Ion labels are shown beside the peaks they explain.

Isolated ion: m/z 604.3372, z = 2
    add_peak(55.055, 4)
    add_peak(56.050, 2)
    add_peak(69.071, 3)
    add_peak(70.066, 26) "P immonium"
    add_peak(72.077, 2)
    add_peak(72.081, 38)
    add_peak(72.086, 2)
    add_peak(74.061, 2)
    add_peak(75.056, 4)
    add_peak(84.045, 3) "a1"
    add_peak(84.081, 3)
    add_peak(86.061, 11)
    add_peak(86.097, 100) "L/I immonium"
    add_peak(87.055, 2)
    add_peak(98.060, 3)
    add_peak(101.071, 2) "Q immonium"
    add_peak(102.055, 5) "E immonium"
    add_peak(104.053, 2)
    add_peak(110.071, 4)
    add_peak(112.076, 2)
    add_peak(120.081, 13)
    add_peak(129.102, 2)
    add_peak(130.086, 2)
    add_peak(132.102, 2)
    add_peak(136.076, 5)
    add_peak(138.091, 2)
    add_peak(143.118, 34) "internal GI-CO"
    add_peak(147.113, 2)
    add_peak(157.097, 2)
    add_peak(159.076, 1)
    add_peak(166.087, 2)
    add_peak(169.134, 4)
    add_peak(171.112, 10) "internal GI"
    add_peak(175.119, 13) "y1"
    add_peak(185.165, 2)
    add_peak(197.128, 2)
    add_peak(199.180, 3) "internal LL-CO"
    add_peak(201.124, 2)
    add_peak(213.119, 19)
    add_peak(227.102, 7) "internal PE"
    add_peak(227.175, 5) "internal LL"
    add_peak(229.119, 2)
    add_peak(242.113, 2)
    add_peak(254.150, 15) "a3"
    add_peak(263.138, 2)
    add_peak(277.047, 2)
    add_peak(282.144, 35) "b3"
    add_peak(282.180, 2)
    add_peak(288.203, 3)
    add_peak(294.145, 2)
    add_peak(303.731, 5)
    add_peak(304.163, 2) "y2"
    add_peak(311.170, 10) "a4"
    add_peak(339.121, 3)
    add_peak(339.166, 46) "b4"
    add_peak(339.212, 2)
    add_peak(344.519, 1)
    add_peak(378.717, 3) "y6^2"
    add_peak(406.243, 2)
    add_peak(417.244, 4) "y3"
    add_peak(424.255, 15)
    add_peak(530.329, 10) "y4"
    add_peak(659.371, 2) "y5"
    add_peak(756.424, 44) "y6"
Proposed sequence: (pyro)-QGIGIPELLER, probability 99%
Modifications: cyclisation to pyroglutamate on the N-terminus
Monoisotopic mass: 1206.6608 Da
Precursor mass error: -0.8 ppm
Intensity explained: 67%
Bond coverage: 8 of 10
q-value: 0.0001
Protein's organism: Fructobacillus tropaeoli
Precursor neutral mass: 1206.660 Da

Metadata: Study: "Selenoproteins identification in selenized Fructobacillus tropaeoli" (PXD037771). Sampled organism(s): Fructobacillus tropaeoli. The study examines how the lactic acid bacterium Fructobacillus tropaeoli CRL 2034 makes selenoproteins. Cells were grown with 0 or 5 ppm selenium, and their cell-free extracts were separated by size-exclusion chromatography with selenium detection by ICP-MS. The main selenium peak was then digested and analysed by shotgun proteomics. Digestion protease: trypsin. Precursors were fragmented using HCD; instrument: Q Exactive HF.